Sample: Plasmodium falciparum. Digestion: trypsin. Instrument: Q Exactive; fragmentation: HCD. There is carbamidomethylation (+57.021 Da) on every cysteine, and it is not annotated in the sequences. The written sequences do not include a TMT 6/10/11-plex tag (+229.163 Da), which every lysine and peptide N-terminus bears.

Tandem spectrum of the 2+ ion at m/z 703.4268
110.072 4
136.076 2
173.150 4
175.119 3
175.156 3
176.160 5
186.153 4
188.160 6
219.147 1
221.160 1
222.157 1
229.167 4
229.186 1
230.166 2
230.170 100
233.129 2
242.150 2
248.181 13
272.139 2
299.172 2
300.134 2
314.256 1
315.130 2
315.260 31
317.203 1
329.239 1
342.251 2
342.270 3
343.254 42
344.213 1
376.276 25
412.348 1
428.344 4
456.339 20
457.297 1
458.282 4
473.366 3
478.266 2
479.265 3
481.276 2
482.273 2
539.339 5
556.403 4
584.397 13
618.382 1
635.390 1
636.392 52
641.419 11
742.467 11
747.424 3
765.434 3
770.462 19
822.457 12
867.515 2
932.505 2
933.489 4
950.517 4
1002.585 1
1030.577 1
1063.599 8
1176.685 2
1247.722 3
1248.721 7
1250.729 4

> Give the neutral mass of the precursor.
(m/z − 1.00728) × 2 = 1404.839 Da.

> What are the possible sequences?
ILQGEPYK
Confidence: 99%

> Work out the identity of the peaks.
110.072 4 unassigned
136.076 2 immonium Y
173.150 4 unassigned
175.119 3 unassigned
175.156 3 unassigned
176.160 5 unassigned
186.153 4 unassigned
188.160 6 unassigned
219.147 1 unassigned
221.160 1 unassigned
222.157 1 unassigned
229.167 4 unassigned
229.186 1 unassigned
230.166 2 unassigned
230.170 100 whole tag
233.129 2 unassigned
242.150 2 internal LQ
248.181 13 unassigned
272.139 2 unassigned
299.172 2 internal LQG
300.134 2 unassigned
314.256 1 unassigned
315.130 2 internal QGE
315.260 31 a1
317.203 1 unassigned
329.239 1 unassigned
342.251 2 unassigned
342.270 3 unassigned
343.254 42 b1
344.213 1 unassigned
376.276 25 y1
412.348 1 unassigned
428.344 4 a2
456.339 20 b2
457.297 1 unassigned
458.282 4 unassigned
473.366 3 unassigned
478.266 2 unassigned
479.265 3 unassigned
481.276 2 unassigned
482.273 2 unassigned
539.339 5 y2
556.403 4 a3
584.397 13 b3
618.382 1 y3-H2O
635.390 1 unassigned
636.392 52 y3
641.419 11 b4
742.467 11 a5
747.424 3 y4-H2O
765.434 3 y4
770.462 19 b5
822.457 12 y5
867.515 2 b6
932.505 2 y6-H2O
933.489 4 y6-NH3
950.517 4 y6
1002.585 1 a7
1030.577 1 b7
1063.599 8 y7
1176.685 2 unassigned
1247.722 3 unassigned
1248.721 7 unassigned
1250.729 4 unassigned

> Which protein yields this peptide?
Uncharacterized protein (PF3D7_0828900, Q8IBC0), residues 173 to 180.

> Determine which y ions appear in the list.
y1, y2, y3, y4, y5, y6 and y7.

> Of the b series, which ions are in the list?
b1, b2, b3, b4, b5, b6 and b7.

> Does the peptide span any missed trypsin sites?
No site was missed.